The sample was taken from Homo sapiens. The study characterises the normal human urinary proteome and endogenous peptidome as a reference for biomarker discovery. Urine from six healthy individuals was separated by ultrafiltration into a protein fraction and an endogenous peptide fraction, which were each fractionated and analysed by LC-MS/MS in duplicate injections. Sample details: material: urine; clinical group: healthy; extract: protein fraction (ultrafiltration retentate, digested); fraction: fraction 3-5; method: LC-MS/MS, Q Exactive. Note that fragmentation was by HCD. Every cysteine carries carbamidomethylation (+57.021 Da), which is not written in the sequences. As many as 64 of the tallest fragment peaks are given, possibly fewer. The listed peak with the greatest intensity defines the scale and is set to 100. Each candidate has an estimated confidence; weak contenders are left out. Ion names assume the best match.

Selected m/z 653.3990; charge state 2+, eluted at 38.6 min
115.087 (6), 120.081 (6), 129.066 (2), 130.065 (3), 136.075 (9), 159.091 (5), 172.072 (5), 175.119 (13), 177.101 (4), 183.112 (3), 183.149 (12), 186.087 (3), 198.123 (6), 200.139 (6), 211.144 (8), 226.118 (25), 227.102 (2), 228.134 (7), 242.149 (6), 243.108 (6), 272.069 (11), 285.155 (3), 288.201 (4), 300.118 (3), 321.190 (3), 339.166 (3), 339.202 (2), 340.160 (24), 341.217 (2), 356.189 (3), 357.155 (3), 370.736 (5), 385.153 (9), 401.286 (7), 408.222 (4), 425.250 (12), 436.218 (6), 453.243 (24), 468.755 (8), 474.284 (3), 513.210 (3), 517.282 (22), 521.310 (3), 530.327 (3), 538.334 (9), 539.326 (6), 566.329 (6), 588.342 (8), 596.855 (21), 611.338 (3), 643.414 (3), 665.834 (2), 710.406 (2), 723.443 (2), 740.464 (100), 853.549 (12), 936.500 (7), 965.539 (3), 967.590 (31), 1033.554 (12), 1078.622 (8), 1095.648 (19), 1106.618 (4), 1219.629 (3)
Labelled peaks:
- y1+, 175.119
- y2+, 288.201
- y3+, 401.286
- y4+, 530.327
- y5+, 643.414
- y6+, 740.464
- y6++, 370.736
- y7+, 853.549
- y8+, 967.590
- y9+, 1095.648
- y10++, 596.855
- b2+, 211.144
- b3+, 339.202
- b4+, 453.243
- b5+, 566.329
- y6-NH3+, 723.443
- y9-NH3+, 1078.622
- y9-H2O++, 539.326
- y10-NH3++, 588.342
- b3-H2O+, 321.190
- b4-NH3+, 436.218
- a2+, 183.149
- a4+, 425.250
- a5+, 538.334
- PQ-CO internal, 198.123
- NI-CO internal, 200.139
- PQ internal, 226.118
- NI internal, 228.134
- QN internal, 243.108
- PQN internal, 340.160
- QNI internal, 356.189
Putative peptide: LPQNIPLEIIR
Confidence: 99%
PTMs: none
Molecular formula: C60H104N16O16
Theoretical neutral mass: 1304.7816 Da
Backbone bonds with an ion: 10 of 10
From protein: Thyrotropin-releasing hormone-degrading ectoenzyme (TRHDE, Q9UKU6)
Precursor neutral mass: 1304.783 Da
Order taken from the database: none